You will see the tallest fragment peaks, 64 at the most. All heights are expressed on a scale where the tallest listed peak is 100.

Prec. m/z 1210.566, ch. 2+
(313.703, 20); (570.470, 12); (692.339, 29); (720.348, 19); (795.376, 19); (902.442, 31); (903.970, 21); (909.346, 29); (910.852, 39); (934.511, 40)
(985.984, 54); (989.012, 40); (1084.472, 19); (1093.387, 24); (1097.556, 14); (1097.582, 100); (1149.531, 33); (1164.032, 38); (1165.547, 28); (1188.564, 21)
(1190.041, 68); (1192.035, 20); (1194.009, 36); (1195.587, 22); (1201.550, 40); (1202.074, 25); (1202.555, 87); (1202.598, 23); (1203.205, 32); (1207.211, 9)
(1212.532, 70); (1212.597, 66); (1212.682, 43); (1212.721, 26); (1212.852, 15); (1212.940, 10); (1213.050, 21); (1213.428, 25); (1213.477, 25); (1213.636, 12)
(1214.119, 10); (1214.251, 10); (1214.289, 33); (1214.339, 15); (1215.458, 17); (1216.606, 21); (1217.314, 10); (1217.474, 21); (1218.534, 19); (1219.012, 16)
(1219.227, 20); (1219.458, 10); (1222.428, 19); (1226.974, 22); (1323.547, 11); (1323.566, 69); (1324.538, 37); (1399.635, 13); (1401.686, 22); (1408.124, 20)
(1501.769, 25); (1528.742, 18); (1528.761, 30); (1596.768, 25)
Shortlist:
#1 ATNYNRGDQSTDYGIFQINSR (probable, 90%)
Chemical formula: C102H154N32O37
Theoretical neutral mass: 2419.1153 Da
Bonds covered: 6 of 20
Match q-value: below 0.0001
From protein: Lysozyme C-2 (Lyz2, P08905)
Protein positions: 60-80
Species: Mus musculus
Explained peaks: 692.339 = y(12)-NH3 2+, 720.348 = b(6), 934.511 = y(8), 985.984 = y(17) 2+, 1097.582 = y(9), 1195.587 = y(10)-NH3, 1201.550 = precursor-H2O 2+, 1202.074 = precursor-NH3 2+, 1212.597 = y(10), 1323.547 = b(12), 1528.742 = y(13)

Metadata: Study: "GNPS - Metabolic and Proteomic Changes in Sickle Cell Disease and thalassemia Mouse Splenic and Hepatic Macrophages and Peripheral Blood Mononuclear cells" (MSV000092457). Source species: Mus musculus. Conditions of this sample: material: spleen macrophages; health: beta-thalassemia; genotype: Hbbth3/+ (heterozygous beta1/beta2 globin deletion). Proteolysis was carried out with trypsin. Analysis was carried out on timsTOF Pro 2.